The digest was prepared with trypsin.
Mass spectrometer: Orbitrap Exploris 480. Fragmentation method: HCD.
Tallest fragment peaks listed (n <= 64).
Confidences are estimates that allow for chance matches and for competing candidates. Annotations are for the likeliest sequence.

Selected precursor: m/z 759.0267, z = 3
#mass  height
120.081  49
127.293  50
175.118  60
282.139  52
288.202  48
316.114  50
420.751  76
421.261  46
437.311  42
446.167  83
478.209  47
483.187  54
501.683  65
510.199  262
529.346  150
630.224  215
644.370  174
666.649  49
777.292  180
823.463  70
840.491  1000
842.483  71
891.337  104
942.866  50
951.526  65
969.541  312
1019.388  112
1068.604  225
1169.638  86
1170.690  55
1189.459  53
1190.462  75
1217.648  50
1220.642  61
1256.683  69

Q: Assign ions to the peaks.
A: 120.081 -> F immonium, 175.118 -> y1, 288.202 -> y2, 420.751 -> y7^2, 446.167 -> b7^2, 483.187 -> b4, 501.683 -> b8-NH3^2, 510.199 -> b8^2, 529.346 -> y4, 630.224 -> b5, 644.370 -> y5, 777.292 -> b6, 823.463 -> y7-NH3, 840.491 -> y7, 891.337 -> b7, 951.526 -> y8-H2O, 969.541 -> y8, 1019.388 -> b8, 1068.604 -> y9, 1169.638 -> y10, 1189.459 -> b10-H2O, 1190.462 -> b10-NH3, 1256.683 -> y11

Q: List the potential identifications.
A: HETDM(+15.99)FNQSTVEPVDQLLR
Reliability: 99%

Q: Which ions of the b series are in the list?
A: b4, b5, b6, b7 and b8.

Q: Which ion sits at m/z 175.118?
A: The m/z 175.118 peak is y1, meaning the last residue (R), charge 1+.

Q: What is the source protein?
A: Growth arrest-specific protein 7 (Gas7, O55148), residues 377 to 395.